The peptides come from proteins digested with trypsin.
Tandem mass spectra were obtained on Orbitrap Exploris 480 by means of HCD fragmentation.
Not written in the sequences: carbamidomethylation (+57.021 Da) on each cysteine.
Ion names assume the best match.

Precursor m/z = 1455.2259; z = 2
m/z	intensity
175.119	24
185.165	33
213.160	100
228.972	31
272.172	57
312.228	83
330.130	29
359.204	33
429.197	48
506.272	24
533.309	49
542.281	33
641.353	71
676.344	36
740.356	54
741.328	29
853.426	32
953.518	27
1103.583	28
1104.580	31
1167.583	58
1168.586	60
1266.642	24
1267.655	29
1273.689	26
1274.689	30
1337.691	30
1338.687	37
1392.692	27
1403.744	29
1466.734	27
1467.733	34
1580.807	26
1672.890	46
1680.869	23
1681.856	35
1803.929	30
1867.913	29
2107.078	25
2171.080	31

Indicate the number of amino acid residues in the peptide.
27 residues long.

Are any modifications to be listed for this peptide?
Yes, the following: oxidation on M23.

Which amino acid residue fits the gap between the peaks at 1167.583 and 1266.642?
Between the peaks lies a gap of 99.059, matching valine (V), for which the residue mass is 99.068.

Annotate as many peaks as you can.
175.12 y1
185.17 a2
213.16 b2
272.17 y2
312.23 b3
330.13 VDD internal
359.20 y3
429.20 VVDD internal
506.27 y4
641.35 b6
676.34 y6-CH4SO
853.43 y7
1103.58 y10-CH4SO
1104.58 y10-CH4SO M+1
1167.58 y10
1168.59 y10 M+1
1266.64 y11
1267.66 y11 M+1
1273.69 y12-CH4SO
1274.69 y12-CH4SO M+1
1337.69 y12
1338.69 y12 M+1
1466.73 y13
1467.73 y13 M+1
1680.87 y15

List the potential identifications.
  VLVVDDVSDTGETLEAVTNVISM[+15.9949]FSPR (prob. 0.99)

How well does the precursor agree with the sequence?
Theoretical m/z 1455.2261; mass error -0.1 ppm.